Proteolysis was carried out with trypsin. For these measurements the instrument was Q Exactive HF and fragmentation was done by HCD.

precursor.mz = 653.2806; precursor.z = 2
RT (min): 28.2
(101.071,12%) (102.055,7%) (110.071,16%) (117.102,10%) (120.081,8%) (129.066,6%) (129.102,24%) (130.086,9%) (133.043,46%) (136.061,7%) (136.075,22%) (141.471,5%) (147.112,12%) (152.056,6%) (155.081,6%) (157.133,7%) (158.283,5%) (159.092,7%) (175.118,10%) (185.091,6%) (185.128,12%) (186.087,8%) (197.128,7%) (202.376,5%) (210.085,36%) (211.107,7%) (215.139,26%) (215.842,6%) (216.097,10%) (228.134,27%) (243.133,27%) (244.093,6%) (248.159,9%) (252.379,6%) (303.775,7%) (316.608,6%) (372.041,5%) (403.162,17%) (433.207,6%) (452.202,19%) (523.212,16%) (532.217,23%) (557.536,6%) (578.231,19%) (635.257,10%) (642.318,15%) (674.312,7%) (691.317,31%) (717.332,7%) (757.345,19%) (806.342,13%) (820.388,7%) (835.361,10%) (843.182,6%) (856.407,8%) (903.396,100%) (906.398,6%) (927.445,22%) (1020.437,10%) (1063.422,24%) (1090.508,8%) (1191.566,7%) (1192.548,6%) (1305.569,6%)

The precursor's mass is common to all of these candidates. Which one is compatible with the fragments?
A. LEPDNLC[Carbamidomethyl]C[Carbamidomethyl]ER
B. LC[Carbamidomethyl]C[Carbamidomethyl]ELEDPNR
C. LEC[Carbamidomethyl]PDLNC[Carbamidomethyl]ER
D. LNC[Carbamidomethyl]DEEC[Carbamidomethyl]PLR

It is C, LEC[Carbamidomethyl]PDLNC[Carbamidomethyl]ER. b and y ions that find a matching peak: 4 for A, 1 for B, 10 for C and 2 for D.

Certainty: 99%
Fragment ions: imm E 102.06; imm C(cam) 133.04; y1+ 175.12; a2+ 215.14; b2+ 243.13; b3+ 403.16; y7++ 452.20; y8-H2O++ 523.21; y8++ 532.22; y4+ 578.23; y5+ 691.32; y6+ 806.34; y7+ 903.40; y8+ 1063.42